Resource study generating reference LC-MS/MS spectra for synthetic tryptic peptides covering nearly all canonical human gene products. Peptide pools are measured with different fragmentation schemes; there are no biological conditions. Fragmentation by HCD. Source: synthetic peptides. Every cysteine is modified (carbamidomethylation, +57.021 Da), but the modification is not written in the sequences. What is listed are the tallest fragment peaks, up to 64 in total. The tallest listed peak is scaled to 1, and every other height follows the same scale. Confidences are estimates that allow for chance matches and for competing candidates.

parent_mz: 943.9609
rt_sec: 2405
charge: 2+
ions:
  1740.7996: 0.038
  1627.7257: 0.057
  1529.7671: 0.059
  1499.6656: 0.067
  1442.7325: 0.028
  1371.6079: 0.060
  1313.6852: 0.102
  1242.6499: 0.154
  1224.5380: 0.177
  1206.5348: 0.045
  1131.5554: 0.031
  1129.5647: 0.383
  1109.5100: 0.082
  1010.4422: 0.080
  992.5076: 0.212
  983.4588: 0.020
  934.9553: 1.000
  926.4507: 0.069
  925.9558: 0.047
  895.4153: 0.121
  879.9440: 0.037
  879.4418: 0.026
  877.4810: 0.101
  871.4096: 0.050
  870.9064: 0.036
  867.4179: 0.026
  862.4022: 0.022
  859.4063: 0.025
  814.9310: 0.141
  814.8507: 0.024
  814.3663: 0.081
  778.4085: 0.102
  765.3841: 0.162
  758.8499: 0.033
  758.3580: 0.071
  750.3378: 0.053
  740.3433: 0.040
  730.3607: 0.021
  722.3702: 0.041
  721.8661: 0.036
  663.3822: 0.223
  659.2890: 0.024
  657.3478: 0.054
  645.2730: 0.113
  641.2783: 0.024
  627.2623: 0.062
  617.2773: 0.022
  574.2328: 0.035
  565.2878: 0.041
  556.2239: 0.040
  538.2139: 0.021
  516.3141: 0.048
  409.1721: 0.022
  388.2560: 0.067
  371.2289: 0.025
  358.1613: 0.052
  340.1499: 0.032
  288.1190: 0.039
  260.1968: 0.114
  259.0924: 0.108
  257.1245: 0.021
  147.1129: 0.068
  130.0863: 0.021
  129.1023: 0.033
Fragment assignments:
147.1129  y1
260.1968  y2
388.2560  y3
516.3141  y4
663.3822  y5
778.4085  y6
877.4810  y7
992.5076  y8
1129.5647  y9
565.2878  y9++
1242.6499  y10
1313.6852  y11
657.3478  y11++
1442.7325  y12
721.8661  y12++
1529.7671  y13
765.3841  y13++
879.4418  y15++
259.0924  b2
358.1613  b3
574.2328  b5
645.2730  b6
758.3580  b7
895.4153  b8
1010.4422  b9
1109.5100  b10
1224.5380  b11
1371.6079  b12
1499.6656  b13
750.3378  b13++
1627.7257  b14
814.3663  b14++
1740.7996  b15
870.9064  b15++
129.1023  y1-H2O
130.0863  y1-NH3
371.2289  y3-NH3
340.1499  b3-H2O
556.2239  b5-H2O
627.2623  b6-H2O
740.3433  b7-H2O
1206.5348  b11-H2O
862.4022  b15-NH3++
617.2773  a6
730.3607  a7
867.4179  a8
934.9553  parent-H2O++
257.1245  int(QQ)
288.1190  int(SEA)
722.3702  y12++ iso1
871.4096  b15++ iso1
879.9440  y15++ iso1
Sequence: EEVSEALHDVDFQQLK
Assignment confidence: secure
Molecular formula: C82H127N21O30
Explained intensity: 91%
Cleavages seen: 15 of 15